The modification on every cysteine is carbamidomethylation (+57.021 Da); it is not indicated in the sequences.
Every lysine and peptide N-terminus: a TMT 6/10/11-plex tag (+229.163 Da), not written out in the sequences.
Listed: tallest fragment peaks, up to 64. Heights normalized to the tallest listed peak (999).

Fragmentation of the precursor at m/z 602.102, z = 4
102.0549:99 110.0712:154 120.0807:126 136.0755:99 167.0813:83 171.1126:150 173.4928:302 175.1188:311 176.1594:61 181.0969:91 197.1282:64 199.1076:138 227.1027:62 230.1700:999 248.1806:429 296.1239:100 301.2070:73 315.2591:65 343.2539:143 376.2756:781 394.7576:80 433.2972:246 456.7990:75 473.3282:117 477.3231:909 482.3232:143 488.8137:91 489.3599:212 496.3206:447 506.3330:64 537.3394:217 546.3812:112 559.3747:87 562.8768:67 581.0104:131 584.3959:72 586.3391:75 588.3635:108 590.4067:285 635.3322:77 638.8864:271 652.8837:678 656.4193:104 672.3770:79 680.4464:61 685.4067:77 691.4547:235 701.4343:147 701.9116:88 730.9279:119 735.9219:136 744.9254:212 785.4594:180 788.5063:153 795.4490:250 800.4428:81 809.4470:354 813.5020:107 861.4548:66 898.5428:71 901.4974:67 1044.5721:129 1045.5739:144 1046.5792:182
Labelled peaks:
ion	m/z
y1	376.2756
y2	477.3231
y3	590.4067
y4	691.4547
y5	788.5063
y5++	394.7576
b5++	496.3206
b7++	588.3635
b8++	652.8837
b10++	744.9254
b11++	809.4470
b10-H2O++	735.9219
b11-H2O++	800.4428
immonium E	102.0549
immonium F	120.0807
intact tag	230.1700
Peptide call: FGLSKPSEPSEPTITK
Posterior probability: 0.99
PTMs: only the fixed ones | Molecular formula: C101[13C]12H184N21[15N]3O32 | Theoretical neutral mass: 2404.3822 Da | Intensity explained: 48% | Bond coverage: 9 of 15 | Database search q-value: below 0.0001 | Order not shown by the fragments: F1-K5, P6-S7, P9-S10
Apparently also in the isolation window: ALLEEIER, charge 2, m/z 601.35; its peaks: y1 175.1188, b4 656.4193, b5 785.4594, b6 898.5428, y7 901.4974

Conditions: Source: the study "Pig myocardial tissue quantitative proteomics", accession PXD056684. The sample is from Sus scrofa domesticus. Sample conditions: strain: Large White; material: myocardial tissue. The peptides come from proteins digested with trypsin. Acquired on Orbitrap Fusion with HCD.